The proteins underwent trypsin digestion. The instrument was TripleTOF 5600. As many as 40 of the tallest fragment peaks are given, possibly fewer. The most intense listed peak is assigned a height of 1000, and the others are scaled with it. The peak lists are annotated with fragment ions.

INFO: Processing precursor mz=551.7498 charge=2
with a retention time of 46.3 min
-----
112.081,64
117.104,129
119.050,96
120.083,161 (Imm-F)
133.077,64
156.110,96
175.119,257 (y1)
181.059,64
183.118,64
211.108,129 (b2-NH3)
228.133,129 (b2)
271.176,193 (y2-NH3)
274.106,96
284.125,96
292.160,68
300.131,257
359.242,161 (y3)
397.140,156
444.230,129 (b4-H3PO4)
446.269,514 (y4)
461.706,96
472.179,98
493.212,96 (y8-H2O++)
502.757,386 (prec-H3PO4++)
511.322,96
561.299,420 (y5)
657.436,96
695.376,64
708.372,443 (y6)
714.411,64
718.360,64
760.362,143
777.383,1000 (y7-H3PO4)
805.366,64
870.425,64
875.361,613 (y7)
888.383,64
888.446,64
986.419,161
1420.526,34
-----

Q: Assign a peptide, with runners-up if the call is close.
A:
#1 VQS(ph)FDSAIR	99%